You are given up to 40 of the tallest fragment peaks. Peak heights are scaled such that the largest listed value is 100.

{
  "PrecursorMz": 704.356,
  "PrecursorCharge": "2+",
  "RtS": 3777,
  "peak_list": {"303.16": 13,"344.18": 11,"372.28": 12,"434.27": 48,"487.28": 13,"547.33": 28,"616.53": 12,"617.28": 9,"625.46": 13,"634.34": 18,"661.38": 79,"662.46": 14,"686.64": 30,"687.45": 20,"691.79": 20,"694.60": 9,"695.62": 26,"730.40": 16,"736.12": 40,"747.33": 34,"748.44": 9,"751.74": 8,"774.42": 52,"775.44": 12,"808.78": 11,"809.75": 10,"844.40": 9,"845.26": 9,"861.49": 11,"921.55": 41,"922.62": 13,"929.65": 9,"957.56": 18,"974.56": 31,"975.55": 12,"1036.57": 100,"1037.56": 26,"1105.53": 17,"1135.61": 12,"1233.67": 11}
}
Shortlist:
#1 ASNVDFLNLMQR (prob. 99%)
Calculated monoisotopic mass: 1406.6976 Da; Explained intensity: 81%; Bond coverage: 10 of 11; Precursor neutral mass: 1406.697 Da; Stretches of unproven order: A1-S2
Ions assigned:
| m/z | ion |
|---|---|
| 303.16 | y(2) |
| 434.27 | y(3) |
| 547.33 | y(4) |
| 661.38 | y(5) |
| 774.42 | y(6) |
| 921.55 | y(7) |
| 1036.57 | y(8) |
| 1135.61 | y(9) |
| 625.46 | y(10)^2 |
| 372.28 | b(4) |
| 487.28 | b(5) |
| 634.34 | b(6) |
| 747.33 | b(7) |
| 861.49 | b(8) |
| 974.56 | b(9) |
| 1105.53 | b(10) |
| 1233.67 | b(11) |
| 616.53 | y(10)-18^2 |
| 617.28 | b(6)-17 |
| 730.40 | b(7)-17 |
| 844.40 | b(8)-17 |
| 957.56 | b(9)-17 |
| 344.18 | a(4) |
| 695.62 | parent-18^2 |
| 662.46 | y(5) iso1 |
| 748.44 | b(7) iso1 |
| 775.44 | y(6) iso1 |
| 922.62 | y(7) iso1 |
| 975.55 | b(9) iso1 |
| 1037.56 | y(8) iso1 |

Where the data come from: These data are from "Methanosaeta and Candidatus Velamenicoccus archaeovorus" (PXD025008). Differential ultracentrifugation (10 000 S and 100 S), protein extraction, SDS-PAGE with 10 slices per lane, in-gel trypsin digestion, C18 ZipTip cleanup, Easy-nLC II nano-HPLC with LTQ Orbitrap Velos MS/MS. Conditions of this sample: run type: fraction series; organism: Methanosaeta and Candidatus Velamenicoccus archaeovorus (enrichment culture); material: cells; medium: methanogenic medium with limonene as carbon source; fraction: gel slice 10. Digestion protease: trypsin. Spectra were acquired by CID fragmentation; the instrument was LTQ Orbitrap Velos. MS2 resolution: low (0.5 m/z tolerance).